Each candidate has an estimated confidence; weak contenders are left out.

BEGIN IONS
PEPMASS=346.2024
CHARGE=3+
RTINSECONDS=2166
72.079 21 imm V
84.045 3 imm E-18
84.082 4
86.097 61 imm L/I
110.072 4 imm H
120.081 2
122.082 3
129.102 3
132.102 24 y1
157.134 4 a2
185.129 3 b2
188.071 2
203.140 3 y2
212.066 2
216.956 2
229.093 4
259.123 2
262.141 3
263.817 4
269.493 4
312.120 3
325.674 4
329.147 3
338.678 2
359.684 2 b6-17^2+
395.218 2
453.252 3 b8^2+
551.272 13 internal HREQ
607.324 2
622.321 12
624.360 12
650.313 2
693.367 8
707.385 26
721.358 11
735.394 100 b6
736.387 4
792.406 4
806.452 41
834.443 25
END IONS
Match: LAHREQVAL [confident]
PTMs: none | Elemental formula: C45H77N15O13 | Precursor mass error: +2.7 ppm | Backbone bonds with an ion: 4 of 8 | Source protein: DNA replication licensing factor MCM7 (MCM7, P33993) | Protein positions: 40-48 | Organism: Homo sapiens | Measured neutral mass: 1035.585 Da

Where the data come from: The sample under study is from Homo sapiens. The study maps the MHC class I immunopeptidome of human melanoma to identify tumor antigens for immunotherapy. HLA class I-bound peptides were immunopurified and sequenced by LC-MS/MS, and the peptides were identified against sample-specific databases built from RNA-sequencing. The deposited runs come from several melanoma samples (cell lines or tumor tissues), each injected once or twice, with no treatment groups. Sample details: extract: MHC class I immunoprecipitated peptides. There was no protease digestion in this experiment. Instrument used: orbitrap.